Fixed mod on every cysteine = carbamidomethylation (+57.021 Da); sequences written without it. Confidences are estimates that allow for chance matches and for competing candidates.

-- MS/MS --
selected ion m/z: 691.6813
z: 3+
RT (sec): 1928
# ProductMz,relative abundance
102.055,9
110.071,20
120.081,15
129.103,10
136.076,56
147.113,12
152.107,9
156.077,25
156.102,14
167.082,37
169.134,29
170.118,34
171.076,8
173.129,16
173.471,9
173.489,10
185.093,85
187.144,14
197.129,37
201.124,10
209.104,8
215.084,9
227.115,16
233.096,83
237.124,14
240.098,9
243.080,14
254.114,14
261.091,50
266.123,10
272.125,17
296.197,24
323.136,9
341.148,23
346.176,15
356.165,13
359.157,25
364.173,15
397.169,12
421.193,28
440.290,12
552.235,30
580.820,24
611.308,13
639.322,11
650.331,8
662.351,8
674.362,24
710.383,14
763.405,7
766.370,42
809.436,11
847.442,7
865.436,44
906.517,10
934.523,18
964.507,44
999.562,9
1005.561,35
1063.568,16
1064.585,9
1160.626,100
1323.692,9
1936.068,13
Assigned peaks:
  156.077 y1
  227.115 y2
  364.173 y3
  421.193 y4
  552.235 y5
  766.370 y6
  865.436 y7
  964.507 y8
  1063.568 y9
  1160.626 y10
  580.820 y10++
  1323.692 y11
  662.351 y11++
  763.405 y13++
  261.091 b2
  209.104 y2-H2O
  243.080 b2-H2O
  356.165 b3-H2O
  102.055 a1
  233.096 a2
  346.176 a3
  169.134 PV-CO internal
  173.129 LS-CO internal
  197.129 PV internal
  201.124 LS internal
  266.123 GHA internal
  296.197 PVV internal
  397.169 MGHA internal
  110.071 Imm-H
  136.076 Imm-Y
Assignment: EMLSSTTYPVVVK[+86.0368]MGHAH, fairly high
PTMs: hydroxyisobutyrylation on K13; Elemental formula: C91H145N23O28S2; Theoretical neutral mass: 2072.0071 Da; Mass error: +7.2 ppm; Bonds covered: 13 of 17; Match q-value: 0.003; Source protein: Synapsin-1 (Syn1, O88935)

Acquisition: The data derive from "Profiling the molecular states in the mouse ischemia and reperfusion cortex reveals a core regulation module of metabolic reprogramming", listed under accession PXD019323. The origin of the sample is Mus musculus. The proteins had been digested by trypsin. The mass spectrometer used was Q Exactive Plus, with HCD as the fragmentation method.